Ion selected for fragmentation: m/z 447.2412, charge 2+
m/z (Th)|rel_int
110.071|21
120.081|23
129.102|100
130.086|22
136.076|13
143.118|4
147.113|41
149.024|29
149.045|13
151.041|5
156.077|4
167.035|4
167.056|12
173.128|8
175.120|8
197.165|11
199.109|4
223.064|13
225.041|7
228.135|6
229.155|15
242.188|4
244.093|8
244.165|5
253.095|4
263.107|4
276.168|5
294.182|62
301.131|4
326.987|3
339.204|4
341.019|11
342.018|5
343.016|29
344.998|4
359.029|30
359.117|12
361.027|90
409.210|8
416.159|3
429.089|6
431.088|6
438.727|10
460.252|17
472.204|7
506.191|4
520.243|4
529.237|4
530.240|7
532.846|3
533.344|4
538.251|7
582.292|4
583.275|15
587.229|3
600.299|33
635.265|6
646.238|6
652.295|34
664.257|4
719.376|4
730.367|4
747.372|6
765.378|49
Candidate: IKNEDFK [95%]
Mods: none; Precursor mass error: +2.7 ppm; Bonds covered: 5 of 6; Organism: Danio rerio; Neutral mass: 892.468 Da; Specificity: one end was not made by the enzyme
Fragment matches: 120.081 = immonium F | 129.102 = y1-H2O | 130.086 = y1-NH3 | 147.113 = y1 | 242.188 = b2 | 294.182 = y2 | 339.204 = b3-NH3 | 359.117 = NED internal | 409.210 = y3 | 438.727 = precursor-NH3++ | 506.191 = NEDF internal | 520.243 = y4-H2O | 538.251 = y4 | 582.292 = b5-H2O | 583.275 = b5-NH3 | 600.299 = b5 | 635.265 = y5-NH3 | 652.295 = y5 | 719.376 = a6 | 747.372 = b6

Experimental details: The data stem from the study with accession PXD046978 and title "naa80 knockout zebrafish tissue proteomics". The sample under study is from Danio rerio. Sample details: material: gut; genotype: wild type. Digestion protease: trypsin. Peptides were fragmented with HCD and the spectra were recorded on Orbitrap Exploris 480.